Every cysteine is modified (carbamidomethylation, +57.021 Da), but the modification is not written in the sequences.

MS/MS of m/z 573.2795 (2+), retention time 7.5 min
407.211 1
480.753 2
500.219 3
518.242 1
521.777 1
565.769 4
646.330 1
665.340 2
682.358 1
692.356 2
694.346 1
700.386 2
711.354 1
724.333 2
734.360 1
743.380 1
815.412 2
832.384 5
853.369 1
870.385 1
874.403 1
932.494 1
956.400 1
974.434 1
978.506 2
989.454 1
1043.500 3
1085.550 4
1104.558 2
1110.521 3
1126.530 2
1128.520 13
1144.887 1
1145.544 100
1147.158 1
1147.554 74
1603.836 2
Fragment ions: y5 646.330 | y9 989.454 | b5 500.219 | b8 870.385 | b8-NH3 853.369 | prec 1145.544
Candidate peptides:
#1 RDGGNPLCTR (prob. 0.90)
Modified residues: only the fixed ones; Theoretical neutral mass: 1144.5407 Da; Mass error: +3.2 ppm; Matched intensity: 43%; From protein: Vacuolar protein sorting-associated protein 11 homolog (Vps11, Q91W86); Position in protein: 121-130; Protein's organism: Mus musculus; Neutral mass: 1144.544 Da; Stretches of unproven order: D2-N5, P6-C8, T9-R10

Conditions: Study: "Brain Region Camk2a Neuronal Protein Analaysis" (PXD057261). The biological source of the sample is Mus musculus. Brain tissue sonicated in urea/SDS lysis buffer, lipid and nucleic acid removal, pre-clearing, enrichment of azide-labelled proteins on DBCO agarose beads, digestion, desalting; nanoElute C18 25 cm, 32 min gradient, timsTOF Pro DDA-PASEF. Sample conditions: extract: BONCAT-labelled protein enrichment (DBCO beads). The proteins underwent trypsin digestion. The mass spectrometer was timsTOF Pro.